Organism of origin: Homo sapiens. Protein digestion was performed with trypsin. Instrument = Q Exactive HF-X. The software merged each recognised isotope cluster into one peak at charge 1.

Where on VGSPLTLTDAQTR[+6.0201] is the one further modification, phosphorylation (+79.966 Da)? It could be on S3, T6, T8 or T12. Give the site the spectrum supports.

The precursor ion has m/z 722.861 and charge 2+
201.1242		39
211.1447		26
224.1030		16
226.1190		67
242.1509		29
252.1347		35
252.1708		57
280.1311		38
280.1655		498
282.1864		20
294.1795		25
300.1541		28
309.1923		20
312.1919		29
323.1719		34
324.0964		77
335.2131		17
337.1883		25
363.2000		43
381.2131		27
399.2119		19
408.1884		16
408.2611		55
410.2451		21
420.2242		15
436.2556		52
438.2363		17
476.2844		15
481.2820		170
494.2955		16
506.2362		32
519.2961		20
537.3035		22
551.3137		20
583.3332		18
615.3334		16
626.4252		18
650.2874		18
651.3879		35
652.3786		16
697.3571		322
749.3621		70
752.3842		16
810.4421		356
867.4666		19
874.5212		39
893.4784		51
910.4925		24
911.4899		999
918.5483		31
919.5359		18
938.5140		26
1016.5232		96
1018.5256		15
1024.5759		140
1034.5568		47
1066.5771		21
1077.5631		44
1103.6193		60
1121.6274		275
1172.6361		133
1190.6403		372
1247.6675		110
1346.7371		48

A modification at S3 accounts for y8 at 911.4899, y9 at 1024.5759 and y10 at 1121.6274, whereas one at T6 does not. Fits S3, not T8: y6 at 697.3571, y7 at 810.4421 and y8 at 911.4899. Take y6 at 697.3571, y7 at 810.4421 and y8 at 911.4899: this evidence fits S3 and not T12. The site turns out to be S3: VGS[+79.9663]PLTLTDAQTR[+6.0201].

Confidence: almost certain, 99%
Peaks accounted for: 211.1447 -> internal-PL; 226.1190 -> b3-98; 282.1864 -> y2; 294.1795 -> internal-PLT-18; 312.1919 -> internal-PLT; 323.1719 -> b4-98; 324.0964 -> b3; 410.2451 -> y3; 436.2556 -> b5-98; 481.2820 -> y4; 537.3035 -> b6-98; 697.3571 -> y6; 810.4421 -> y7; 893.4784 -> y8-18; 911.4899 -> y8; 1024.5759 -> y9; 1103.6193 -> y10-18; 1121.6274 -> y10; 1190.6403 -> y11-98; 1247.6675 -> y12-98